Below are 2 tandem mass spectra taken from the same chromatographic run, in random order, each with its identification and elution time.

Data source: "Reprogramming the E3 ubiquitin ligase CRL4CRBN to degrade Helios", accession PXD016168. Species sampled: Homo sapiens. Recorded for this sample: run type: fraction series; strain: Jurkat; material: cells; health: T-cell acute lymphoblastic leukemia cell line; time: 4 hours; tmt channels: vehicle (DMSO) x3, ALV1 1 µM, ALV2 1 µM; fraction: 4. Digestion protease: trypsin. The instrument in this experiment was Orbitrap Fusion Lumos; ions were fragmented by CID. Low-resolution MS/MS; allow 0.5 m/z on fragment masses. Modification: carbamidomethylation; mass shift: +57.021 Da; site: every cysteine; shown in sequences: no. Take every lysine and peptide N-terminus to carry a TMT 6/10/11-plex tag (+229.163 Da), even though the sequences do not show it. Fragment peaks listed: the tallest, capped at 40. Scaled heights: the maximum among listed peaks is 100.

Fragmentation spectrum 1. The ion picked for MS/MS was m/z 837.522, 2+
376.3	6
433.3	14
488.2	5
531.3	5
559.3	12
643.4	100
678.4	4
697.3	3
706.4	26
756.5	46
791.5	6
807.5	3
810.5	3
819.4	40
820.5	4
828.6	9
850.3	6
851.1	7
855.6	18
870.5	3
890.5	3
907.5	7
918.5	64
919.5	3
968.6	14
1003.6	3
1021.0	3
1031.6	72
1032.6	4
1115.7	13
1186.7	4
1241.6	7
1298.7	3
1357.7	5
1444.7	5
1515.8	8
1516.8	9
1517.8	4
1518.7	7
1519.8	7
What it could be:
1. SGGGAFLVLPLGK [very high]
Ion assignments: 376.3 = y1, 433.3 = y2, 488.2 = b4, 531.3 = a5, 559.3 = b5, 643.4 = y4, 678.4 = a6, 706.4 = b6, 756.5 = y5, 819.4 = b7, 820.5 = b7 M+1, 828.6 = precursor-H2O 2+, 855.6 = y6, 890.5 = a8, 918.5 = b8, 919.5 = b8 M+1, 968.6 = y7, 1003.6 = a9, 1031.6 = b9, 1032.6 = b9 M+1, 1115.7 = y8, 1186.7 = y9, 1241.6 = b11, 1298.7 = b12, 1357.7 = y12
RT: 181.5 min

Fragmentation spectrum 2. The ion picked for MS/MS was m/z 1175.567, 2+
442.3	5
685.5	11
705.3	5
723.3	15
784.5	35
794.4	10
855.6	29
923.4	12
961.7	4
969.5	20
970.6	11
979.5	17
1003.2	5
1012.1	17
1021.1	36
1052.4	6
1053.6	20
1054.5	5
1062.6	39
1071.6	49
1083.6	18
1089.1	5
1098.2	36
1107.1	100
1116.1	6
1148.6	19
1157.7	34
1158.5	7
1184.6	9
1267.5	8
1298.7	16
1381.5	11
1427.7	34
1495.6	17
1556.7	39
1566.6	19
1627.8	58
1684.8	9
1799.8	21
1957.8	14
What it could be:
1. LVQDVANNTNEEAGDGTTTAT [very high]
Ion assignments: 442.3 = b2, 685.5 = b4, 705.3 = y8-H2O, 723.3 = y8, 784.5 = b5, 794.4 = y9, 855.6 = b6, 923.4 = y10, 969.5 = b7, 970.6 = b7 M+1, 1052.4 = y11, 1083.6 = b8, 1184.6 = b9, 1267.5 = y13, 1298.7 = b10, 1381.5 = y14, 1427.7 = b11, 1495.6 = y15, 1556.7 = b12, 1566.6 = y16, 1627.8 = b13, 1684.8 = b14, 1799.8 = b15, 1957.8 = b17
RT: 65.5 min